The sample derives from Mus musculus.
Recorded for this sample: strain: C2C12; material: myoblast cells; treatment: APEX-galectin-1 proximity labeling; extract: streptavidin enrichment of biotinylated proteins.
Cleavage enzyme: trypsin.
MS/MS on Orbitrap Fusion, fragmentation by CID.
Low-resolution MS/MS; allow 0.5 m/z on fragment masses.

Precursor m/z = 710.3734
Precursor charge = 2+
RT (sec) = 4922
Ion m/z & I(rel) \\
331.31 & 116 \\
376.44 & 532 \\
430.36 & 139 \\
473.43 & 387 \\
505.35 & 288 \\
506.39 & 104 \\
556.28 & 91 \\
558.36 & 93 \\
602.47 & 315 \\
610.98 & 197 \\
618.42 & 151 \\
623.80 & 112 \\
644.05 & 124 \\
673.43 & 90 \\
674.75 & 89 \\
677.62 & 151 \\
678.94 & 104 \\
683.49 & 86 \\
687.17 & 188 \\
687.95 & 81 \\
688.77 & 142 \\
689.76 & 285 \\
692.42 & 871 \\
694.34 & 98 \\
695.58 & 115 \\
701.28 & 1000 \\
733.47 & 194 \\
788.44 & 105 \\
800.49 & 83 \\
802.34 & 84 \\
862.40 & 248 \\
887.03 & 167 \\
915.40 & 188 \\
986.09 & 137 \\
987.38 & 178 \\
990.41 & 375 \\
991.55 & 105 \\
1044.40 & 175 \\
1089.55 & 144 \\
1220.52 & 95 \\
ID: AQMVQEDLEK[TMT6plex] [confident, 99%]
PTMs: a TMT 6/10/11-plex tag on K10 | Formula: C57[13C]4H103N14[15N]O21S | Backbone bonds with an ion: 8 of 9 | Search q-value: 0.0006 | From protein: Moesin (Msn, P26041)
Assigned peaks:
b3 331.31
y1 376.44
b4 430.36
y2 505.35
y2 M+1 506.39
b5 558.36
y8++ 610.98
y3 618.42
b6 687.17
p-H2O++ 701.28
y4 733.47
b7 802.34
y5 862.40
b8 915.40
y6 990.41
y6 M+1 991.55
b9 1044.40
y7 1089.55
y8 1220.52